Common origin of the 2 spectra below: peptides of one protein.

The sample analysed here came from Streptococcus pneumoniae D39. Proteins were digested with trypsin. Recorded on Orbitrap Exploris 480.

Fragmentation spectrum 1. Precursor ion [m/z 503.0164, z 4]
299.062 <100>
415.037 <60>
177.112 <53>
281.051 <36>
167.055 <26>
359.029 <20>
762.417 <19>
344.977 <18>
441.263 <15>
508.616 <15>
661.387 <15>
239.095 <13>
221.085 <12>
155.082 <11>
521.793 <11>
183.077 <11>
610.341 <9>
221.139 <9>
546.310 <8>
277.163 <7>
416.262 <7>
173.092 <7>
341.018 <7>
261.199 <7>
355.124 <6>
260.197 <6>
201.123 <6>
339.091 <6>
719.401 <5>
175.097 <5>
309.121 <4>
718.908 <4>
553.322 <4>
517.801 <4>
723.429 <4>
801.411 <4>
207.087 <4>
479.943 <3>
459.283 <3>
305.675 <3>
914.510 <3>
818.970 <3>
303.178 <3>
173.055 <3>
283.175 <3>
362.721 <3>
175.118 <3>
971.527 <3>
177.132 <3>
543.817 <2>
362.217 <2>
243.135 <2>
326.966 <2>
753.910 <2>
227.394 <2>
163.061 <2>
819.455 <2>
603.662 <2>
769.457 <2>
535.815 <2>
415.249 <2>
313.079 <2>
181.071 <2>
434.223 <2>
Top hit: EAGDISDLRVTELGHIQR
Confidence: 99%
Annotated peaks: 173.092: a(2) | 175.118: y(1) | 183.077: b(2)-H2O | 277.163: y(4)^2+ | 303.178: y(2) | 305.675: y(5)^2+ | 355.124: b(4)-H2O | 362.217: y(6)^2+ | 416.262: y(3) | 441.263: y(11)^3+ | 508.616: y(13)^3+ | 546.310: y(14)^3+ | 553.322: y(4) | 603.662: y(16)^3+ | 610.341: y(5) | 661.387: y(11)^2+ | 718.908: y(12)^2+ | 723.429: y(6) | 753.910: y(13)-NH3^2+ | 762.417: y(13)^2+ | 818.970: y(14)^2+

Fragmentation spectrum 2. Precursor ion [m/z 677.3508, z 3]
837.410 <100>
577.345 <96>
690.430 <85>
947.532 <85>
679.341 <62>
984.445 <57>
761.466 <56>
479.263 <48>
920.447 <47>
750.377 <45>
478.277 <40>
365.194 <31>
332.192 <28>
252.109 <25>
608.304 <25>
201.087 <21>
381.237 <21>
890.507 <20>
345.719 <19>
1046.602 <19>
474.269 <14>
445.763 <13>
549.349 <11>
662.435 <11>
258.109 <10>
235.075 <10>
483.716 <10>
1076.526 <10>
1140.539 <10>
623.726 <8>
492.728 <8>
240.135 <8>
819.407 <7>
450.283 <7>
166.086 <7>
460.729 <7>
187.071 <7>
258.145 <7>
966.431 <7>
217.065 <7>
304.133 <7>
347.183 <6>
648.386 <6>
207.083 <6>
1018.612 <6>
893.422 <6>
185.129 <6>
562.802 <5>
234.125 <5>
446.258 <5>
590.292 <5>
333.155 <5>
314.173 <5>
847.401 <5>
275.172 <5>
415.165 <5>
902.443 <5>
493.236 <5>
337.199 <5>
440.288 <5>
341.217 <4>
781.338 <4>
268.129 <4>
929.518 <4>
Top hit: HNIIVLAEGVM(+15.99)SAAEFGQK
Confidence: 99%
Annotated peaks: 185.129: LA internal | 187.071: EG internal | 201.087: AE internal | 217.065: M(+15.99)S-H2O internal | 235.075: M(+15.99)S internal | 240.135: y(4)^2+ | 252.109: b(2) | 258.109: AEG internal | 258.145: y(2)-NH3 | 275.172: y(2) | 304.133: GVM(+15.99) internal | 314.173: LAE internal | 332.192: y(3) | 333.155: FGQ internal | 337.199: a(3) | 341.217: NII internal | 345.719: b(6)^2+ | 347.183: b(3)-H2O | 365.194: b(3) | 381.237: b(7)^2+ | 440.288: NIIV internal | 445.763: b(8)^2+ | 450.283: a(4) | 460.729: y(9)-CH4SO^2+ | 474.269: b(9)^2+ | 478.277: b(4) | 479.263: y(4) | 483.716: y(9)-H2O^2+ | 492.728: y(9)^2+ | 549.349: a(5) | 577.345: b(5) | 590.292: y(5)-H2O | 608.304: y(5) | 662.435: a(6) | 679.341: y(6) | 690.430: b(6) | 750.377: y(7) | 761.466: b(7) | 819.407: y(8)-H2O | 837.410: y(8) | 890.507: b(8) | 920.447: y(9)-CH4SO | 929.518: b(9)-H2O | 947.532: b(9) | 966.431: y(9)-H2O | 984.445: y(9) | 1018.612: a(10) | 1046.602: b(10) | 1140.539: y(11)

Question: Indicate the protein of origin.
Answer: ATP-dependent 6-phosphofructokinase (pfkA, Q04L24).

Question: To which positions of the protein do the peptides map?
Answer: HNIIVLAEGVMSAAEFGQK (215-233), EAGDISDLRVTELGHIQR (236-253).

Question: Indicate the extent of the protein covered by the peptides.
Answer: 11% of the sequence (37 out of 335 residues).